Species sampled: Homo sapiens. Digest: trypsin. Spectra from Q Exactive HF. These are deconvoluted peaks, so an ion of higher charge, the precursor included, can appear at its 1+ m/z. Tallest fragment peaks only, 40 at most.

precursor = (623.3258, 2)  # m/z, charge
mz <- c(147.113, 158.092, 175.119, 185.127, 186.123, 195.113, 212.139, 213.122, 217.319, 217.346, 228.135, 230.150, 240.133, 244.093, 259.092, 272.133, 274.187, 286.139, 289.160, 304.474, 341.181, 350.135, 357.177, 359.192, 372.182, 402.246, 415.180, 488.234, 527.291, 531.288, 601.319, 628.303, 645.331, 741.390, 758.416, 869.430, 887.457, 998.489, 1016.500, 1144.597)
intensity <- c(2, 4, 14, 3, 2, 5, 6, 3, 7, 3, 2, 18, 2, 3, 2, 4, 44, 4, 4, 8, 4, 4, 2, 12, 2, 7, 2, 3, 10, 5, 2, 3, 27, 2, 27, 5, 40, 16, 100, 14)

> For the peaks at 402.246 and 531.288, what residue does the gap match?
The difference is 129.042, which corresponds to glutamate (E), residue mass 129.043.

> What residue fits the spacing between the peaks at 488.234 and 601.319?
The residue matching the gap of 113.085 is leucine or isoleucine (L/I), residue mass 113.084.

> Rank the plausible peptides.
- TKEEINELNR: 99%

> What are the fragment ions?
y1-NH3 158.092, y1 175.119, b2-H2O 212.139, b2-NH3 213.122, int(IN) 228.135, b2 230.150, int(NE) 244.093, int(EE) 259.092, y2-NH3 272.133, y2 289.160, b3-H2O 341.181, int(EIN) 357.177, b3 359.192, y3 402.246, b4 488.234, y4 531.288, b5 601.319, y5-NH3 628.303, y5 645.331, y6-NH3 741.390, y6 758.416, y7 887.457, y8-H2O 998.489, y8 1016.500, y9 1144.597

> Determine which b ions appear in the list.
b2, b3, b4 and b5.

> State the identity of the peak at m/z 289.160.
mz=289.160; ion=y2; description=the last 2 residues (NR), charge 1+

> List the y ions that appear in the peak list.
y1, y2, y3, y4, y5, y6, y7, y8 and y9.

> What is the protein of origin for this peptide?
Keratin, type II cuticular Hb3 (KRT83, P78385), residues 323 to 332 (shared; other genes: 4).